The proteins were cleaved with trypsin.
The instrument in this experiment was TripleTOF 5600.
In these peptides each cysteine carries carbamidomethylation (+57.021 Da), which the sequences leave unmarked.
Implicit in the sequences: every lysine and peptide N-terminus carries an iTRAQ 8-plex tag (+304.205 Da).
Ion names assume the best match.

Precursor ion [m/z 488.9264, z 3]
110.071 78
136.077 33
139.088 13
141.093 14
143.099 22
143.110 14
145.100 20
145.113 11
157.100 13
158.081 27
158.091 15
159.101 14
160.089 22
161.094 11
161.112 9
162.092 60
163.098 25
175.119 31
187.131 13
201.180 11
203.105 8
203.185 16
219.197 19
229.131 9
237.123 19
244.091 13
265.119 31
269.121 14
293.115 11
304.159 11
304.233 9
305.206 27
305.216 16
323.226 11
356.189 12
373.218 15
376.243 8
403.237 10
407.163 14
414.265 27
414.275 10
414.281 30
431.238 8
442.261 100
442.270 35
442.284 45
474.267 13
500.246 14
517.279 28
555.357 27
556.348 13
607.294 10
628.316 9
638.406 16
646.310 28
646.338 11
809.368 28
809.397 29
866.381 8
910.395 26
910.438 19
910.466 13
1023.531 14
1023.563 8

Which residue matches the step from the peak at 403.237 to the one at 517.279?
Observed difference: 114.042. Matching residue: asparagine (N). Residue mass: 114.043.

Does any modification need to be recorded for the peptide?
Modifications to report: none.

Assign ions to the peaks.
ion	m/z
Imm-H	110.071
Imm-Y	136.077
y1-NH3	158.091
y1	175.119
y2	304.159
y3	403.237
a1	414.275
b1	442.270
y4-NH3	500.246
y4	517.279
b2	555.357
y5-H2O	628.316
y5	646.310
y6	809.368
y7	910.438

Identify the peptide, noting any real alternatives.
1) HLTYENVER (99%)

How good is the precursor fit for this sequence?
The computed m/z is 488.9298; the error is therefore -6.9 ppm.

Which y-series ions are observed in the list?
y1, y2, y3, y4, y5, y6 and y7.